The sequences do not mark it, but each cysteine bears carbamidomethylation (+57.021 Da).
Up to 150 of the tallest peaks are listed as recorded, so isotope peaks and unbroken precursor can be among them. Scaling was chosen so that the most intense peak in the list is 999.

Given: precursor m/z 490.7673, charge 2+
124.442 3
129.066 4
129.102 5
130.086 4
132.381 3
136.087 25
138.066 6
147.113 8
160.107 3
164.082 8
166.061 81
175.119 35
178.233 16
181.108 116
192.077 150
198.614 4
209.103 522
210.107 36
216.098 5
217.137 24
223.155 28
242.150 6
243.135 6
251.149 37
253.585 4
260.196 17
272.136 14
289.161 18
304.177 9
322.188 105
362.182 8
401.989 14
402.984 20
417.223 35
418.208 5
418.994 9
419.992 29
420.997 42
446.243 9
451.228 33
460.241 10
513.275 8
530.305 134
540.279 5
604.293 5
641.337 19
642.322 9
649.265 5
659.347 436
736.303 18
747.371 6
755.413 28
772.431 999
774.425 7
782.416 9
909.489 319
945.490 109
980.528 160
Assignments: y1 175.119, y2 289.161, y3 417.223, y4 530.305, y5 659.347, y6 772.431, y7 909.489, b2 209.103, b3 322.188, b4 451.228, y2-NH3 272.136, y4-NH3 513.275, y5-H2O 641.337, y5-NH3 642.322, y7-H2O²⁺ 446.243, b3-H2O 304.177, a2 181.108, parent 980.528, int. HL-CO 223.155, int. LQ 242.150, int. LE 243.135, int. HL 251.149, b2+i 210.107
Best match: AHLELQNR, 99%
Modified residues: none
Calculated monoisotopic mass: 979.5199 Da
Precursor error: +0.1 ppm
Share of listed intensity explained: 82%
Precursor neutral mass: 979.520 Da

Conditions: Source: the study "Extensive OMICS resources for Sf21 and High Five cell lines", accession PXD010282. Species in the dataset: Spodoptera frugiperda and Trichoplusia ni. Conditions of this sample: strain: High Five; material: cells; extract: tryptic peptides, high pH reversed-phase prefractionated; method: MaxQuant Andromeda peak list, HCD FTMS. Enzymatic digestion was performed using trypsin. Multiply charged fragments may be listed at their singly charged m/z, since the data were charge-deconvoluted.